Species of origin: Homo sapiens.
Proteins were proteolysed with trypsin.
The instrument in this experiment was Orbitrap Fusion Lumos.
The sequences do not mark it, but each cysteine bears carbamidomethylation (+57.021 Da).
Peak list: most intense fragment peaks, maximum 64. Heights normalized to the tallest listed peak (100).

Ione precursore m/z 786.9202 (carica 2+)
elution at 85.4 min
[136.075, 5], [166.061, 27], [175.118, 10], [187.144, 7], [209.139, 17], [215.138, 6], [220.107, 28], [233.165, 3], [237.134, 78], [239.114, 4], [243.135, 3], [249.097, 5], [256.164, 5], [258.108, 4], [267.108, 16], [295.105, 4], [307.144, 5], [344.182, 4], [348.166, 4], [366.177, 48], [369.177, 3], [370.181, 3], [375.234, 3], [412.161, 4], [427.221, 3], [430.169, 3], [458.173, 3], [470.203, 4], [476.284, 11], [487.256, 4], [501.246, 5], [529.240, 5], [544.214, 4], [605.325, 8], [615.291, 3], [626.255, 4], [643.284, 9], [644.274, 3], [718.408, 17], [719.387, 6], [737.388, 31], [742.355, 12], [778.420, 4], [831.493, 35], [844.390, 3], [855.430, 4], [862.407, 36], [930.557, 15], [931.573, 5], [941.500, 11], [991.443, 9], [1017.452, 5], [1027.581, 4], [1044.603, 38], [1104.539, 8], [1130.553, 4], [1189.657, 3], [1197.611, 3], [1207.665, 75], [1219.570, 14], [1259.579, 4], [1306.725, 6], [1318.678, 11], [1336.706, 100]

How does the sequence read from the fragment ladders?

Precursor m/z 786.9202 at 2+ works out to 1571.826 Da neutral mass.

y-ion series, C-terminus onward, starting at 19.018 (water plus a proton):
y1 175.118: +156.100 = R
y3 375.234: +200.116 = possibly L/I + S, or T + V (order not shown)
y4 476.284: +101.050 = T
y5 605.325: +129.041 = E
y6 718.408: +113.083 = L/I
y7 831.493: +113.085 = L/I
y8 930.557: +99.064 = V
y9 1044.603: +114.046 = N
y10 1207.665: +163.062 = Y
y11 1336.706: +129.041 = E
MH+ - last y ion: 236.13 = possibly H + V (order not shown)

b ladder from the N-terminus, baseline proton = 1.007:
b2 237.134: +236.127 = possibly H + V (order not shown)
b3 366.177: +129.043 = E
b4 529.240: +163.063 = Y
b5 643.284: +114.044 = N
b6 742.355: +99.071 = V
b7 855.430: +113.075 = L/I

Combined: [gap 236.127]EYNVLLET[gap 200.116]R. These steps give only the mass of each gap. Read L as L or I.

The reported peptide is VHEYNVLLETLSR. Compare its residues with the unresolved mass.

236.127: VH, 236.127 by calculation
200.116: LS, 200.116 by calculation
The whole peptide comes to 1571.831 Da, against 1571.826 measured.

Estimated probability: 0.99
Assignments: 175.118 y1; 375.234 y3; 476.284 y4; 605.325 y5; 718.408 y6; 831.493 y7; 930.557 y8; 1044.603 y9; 1207.665 y10; 1336.706 y11; 737.388 y12²⁺; 237.134 b2; 366.177 b3; 529.240 b4; 643.284 b5; 742.355 b6; 855.430 b7; 1027.581 y9-NH3; 1189.657 y10-H2O; 348.166 b3-H2O; 626.255 b5-NH3; 209.139 a2; 501.246 a4; 615.291 a5; 187.144 internal TL-CO; 215.138 internal TL; 239.114 internal HE-CO; 243.135 internal LE; 249.097 internal HE-H2O; 267.108 internal HE; 344.182 internal LET; 412.161 internal HEY-H2O; 430.169 internal HEY; 544.214 internal HEYN; 136.075 Imm-Y
Apparently also in the isolation window: AALVDLEPGTMDSVR (2+), giving 256.164 b3; 862.407 y8; 991.443 y9; 1104.539 y10